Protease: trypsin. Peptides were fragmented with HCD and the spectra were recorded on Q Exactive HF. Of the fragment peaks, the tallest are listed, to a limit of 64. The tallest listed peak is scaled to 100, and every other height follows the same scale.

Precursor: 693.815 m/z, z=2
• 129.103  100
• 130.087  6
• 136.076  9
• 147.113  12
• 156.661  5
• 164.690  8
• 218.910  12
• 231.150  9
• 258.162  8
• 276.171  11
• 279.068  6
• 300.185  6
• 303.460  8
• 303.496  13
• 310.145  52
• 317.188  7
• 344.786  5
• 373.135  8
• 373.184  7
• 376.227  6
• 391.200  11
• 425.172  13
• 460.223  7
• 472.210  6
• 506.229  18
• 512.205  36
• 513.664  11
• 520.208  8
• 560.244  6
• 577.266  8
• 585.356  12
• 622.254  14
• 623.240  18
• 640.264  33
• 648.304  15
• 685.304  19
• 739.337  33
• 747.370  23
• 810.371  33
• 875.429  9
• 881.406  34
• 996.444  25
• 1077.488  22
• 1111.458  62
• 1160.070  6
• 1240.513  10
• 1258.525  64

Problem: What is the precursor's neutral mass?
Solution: 1385.615 Da, i.e. (m/z − 1.00728) × 2.

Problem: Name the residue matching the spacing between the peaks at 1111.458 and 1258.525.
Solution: The interval measures 147.067 and matches phenylalanine (F), residue mass 147.068.

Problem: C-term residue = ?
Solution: Lysine (K)

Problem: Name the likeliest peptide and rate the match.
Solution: KFDDAAVQSDM[Dioxidation]K
Certainty: fairly high
Also possible: none in contention

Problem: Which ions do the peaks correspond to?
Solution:
y1-H2O 129.10
y11 1258.53
y10 1111.46
y2 310.15
y4 512.21
y8 881.41
y5 640.26
y6 739.34
y7 810.37
y9 996.44
b7 747.37
b10 1077.49
p-NH3++ 685.30
b4 506.23
y5-NH3 623.24
b6 648.30
y5-H2O 622.25
y3 425.17
y1 147.11
b3 391.20
b2 276.17
b11 1240.51
b8 875.43
b2-H2O 258.16
int DDAA 373.14
b5 577.27
b3-H2O 373.18
y1-NH3 130.09
b5-NH3 560.24
int DM[Dioxidation] 279.07

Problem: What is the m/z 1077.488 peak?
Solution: The annotation at m/z 1077.488 is b10, which stands for the first 10 residues (KFDDAAVQSD), charge 1+.

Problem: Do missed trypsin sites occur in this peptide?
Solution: Missed cleavages: 1; C-terminal to K1.